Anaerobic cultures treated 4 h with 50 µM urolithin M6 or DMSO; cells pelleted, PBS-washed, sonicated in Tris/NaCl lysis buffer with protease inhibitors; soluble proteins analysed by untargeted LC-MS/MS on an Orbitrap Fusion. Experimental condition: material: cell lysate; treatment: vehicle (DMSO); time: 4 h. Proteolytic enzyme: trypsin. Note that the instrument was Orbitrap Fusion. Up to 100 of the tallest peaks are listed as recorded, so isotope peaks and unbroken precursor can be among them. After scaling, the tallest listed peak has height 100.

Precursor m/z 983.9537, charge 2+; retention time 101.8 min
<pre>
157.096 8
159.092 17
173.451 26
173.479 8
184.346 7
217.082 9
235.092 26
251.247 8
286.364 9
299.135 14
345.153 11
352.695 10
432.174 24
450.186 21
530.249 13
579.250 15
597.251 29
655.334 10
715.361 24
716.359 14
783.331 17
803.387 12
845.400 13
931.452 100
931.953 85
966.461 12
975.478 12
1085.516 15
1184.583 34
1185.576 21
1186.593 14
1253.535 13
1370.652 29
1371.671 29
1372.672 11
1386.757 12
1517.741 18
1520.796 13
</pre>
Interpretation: ISEEAGKPSADVWFGGTTD
Reliability: 0.90
Modifications: none | Molecular formula: C86H127N21O32 | Precursor error: -1.4 ppm | Bonds covered: 7 of 18 | Neutral mass: 1965.893 Da | Cleavage: one end was not made by the enzyme | Residues whose order the peaks leave open: I1-A5, G6-K7, P8-D11, G15-T17, T18-D19
Ion assignments: 159.09 immonium W, 217.08 y2-H2O, 235.09 y2, 432.17 y5-H2O, 450.19 y5, 530.25 b5, 579.25 y6-H2O, 597.25 y6, 715.36 b7, 716.36 b7 iso1, 783.33 y7, 1085.52 b11, 1184.58 b12, 1370.65 b13, 1517.74 b14